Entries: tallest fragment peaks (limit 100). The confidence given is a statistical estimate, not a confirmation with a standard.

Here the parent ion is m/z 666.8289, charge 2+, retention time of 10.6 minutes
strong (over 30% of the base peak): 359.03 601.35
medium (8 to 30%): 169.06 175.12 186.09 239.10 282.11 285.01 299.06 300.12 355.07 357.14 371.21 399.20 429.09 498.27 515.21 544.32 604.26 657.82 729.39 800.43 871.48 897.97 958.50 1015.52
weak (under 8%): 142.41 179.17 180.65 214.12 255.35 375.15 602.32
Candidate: (ac)-SSTGSAAQGPGSKR 0.99
Elemental formula: C52H89N19O22
Monoisotopic mass: 1331.6430 Da
Mass error: +0.2 ppm
Matched intensity: 50%
Bond coverage: 9 of 13
Residues the ladder does not order: S2-T3, P10-K13
Fragment annotation: y1 at 175.12; y5 at 544.32; y6 at 601.35; y7 at 729.39; y8 at 800.43; y9 at 871.48; y10 at 958.50; y11 at 1015.52; y13^2 at 602.32; b4 at 375.15; b7 at 604.26; b3-18 at 300.12; b4-18 at 357.14; b6-18 at 515.21; parent-18^2 at 657.82; int. QG at 186.09

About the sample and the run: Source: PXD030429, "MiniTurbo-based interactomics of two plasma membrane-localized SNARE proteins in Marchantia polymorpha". This sample is of Marchantia polymorpha origin. enzyme=trypsin. MS instrument: Q Exactive | fragmentation: HCD.